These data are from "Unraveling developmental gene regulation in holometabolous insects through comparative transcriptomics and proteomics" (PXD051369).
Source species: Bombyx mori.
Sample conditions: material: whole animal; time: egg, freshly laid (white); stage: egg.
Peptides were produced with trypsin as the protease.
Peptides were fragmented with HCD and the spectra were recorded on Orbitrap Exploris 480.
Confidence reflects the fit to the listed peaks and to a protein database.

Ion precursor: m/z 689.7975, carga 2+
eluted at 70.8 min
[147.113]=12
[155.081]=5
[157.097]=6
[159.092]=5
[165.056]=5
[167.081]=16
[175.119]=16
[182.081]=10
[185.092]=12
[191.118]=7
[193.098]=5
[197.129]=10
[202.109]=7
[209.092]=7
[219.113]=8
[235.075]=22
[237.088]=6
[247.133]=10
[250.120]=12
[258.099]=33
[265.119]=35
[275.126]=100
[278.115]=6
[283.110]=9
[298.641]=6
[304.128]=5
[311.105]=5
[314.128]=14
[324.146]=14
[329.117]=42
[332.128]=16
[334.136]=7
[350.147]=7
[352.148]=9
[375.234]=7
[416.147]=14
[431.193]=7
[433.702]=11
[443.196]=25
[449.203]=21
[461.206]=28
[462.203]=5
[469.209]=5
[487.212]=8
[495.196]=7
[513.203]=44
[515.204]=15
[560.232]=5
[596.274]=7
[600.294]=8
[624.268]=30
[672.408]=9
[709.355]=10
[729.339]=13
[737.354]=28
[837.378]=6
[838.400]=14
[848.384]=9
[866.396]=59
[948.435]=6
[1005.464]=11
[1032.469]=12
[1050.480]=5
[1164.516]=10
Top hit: HHWYLEPSM(ox)Y (prob. 0.99)
Molecular formula: C65H83N15O17S; Precursor mass error: -0.6 ppm; Explained intensity: 69%; Cleavages seen: 8 of 9; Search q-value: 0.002; Cleavage: one end was not made by the enzyme; Stretches of unproven order: none
Fragment assignments: 157.097 is internal PS-CO | 159.092 is imm W | 167.081 is internal PS-H2O | 182.081 is y1 | 185.092 is internal PS | 235.075 is internal SM(ox) | 247.133 is a2 | 265.119 is y2-CH4SO | 275.126 is b2 | 311.105 is y2-H2O | 324.146 is internal HW | 329.117 is y2 | 332.128 is internal PSM(ox) | 352.148 is y3-CH4SO | 416.147 is y3 | 433.702 is b6++ | 443.196 is b3-H2O | 449.203 is y4-CH4SO | 461.206 is b3 | 487.212 is internal HWY | 495.196 is y4-H2O | 513.203 is y4 | 596.274 is a4 | 600.294 is internal HWYL | 624.268 is b4 | 709.355 is a5 | 737.354 is b5 | 838.400 is a6 | 848.384 is b6-H2O | 866.396 is b6 | 1032.469 is b8-H2O | 1050.480 is b8